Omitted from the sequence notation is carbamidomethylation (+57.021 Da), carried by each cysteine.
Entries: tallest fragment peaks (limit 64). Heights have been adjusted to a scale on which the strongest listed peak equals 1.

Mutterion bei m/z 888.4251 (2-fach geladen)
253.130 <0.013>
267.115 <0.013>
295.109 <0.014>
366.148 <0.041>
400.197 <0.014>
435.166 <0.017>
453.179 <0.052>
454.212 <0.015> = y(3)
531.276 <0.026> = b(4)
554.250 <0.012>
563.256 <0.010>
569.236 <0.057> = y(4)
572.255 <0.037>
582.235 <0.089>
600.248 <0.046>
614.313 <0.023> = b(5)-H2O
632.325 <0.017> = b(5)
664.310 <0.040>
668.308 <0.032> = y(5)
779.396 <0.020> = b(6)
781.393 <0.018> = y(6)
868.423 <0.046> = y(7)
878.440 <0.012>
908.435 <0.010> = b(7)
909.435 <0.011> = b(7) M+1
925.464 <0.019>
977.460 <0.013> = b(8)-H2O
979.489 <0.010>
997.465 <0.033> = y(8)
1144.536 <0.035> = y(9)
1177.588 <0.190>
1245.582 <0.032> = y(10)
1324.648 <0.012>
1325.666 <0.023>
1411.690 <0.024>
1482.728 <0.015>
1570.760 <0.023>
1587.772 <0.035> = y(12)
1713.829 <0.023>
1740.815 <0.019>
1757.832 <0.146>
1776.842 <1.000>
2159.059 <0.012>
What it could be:
#1 TSQK[hydroxyisobutyryl]TFESLVDFCK	90%
PTMs: hydroxyisobutyrylation on K4
Chemical formula: C78H122N18O27S
Matched intensity: 18%
Cleavages seen: 9 of 13
Source protein: Hydroxyacyl-coenzyme A dehydrogenase, mitochondrial (Hadh, Q61425)
Location: 189-202
Organism: Mus musculus
Precursor neutral mass: 1774.836 Da
Cleavage: one end was not made by the enzyme

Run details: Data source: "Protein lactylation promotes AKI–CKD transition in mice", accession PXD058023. This one is from Mus musculus. The sample: material: kidney. The protein sample was treated with trypsin for digestion. Spectra were acquired on timsTOF Pro. Fragment m/z values are singly charged equivalents where a charge could be assigned, and as recorded otherwise.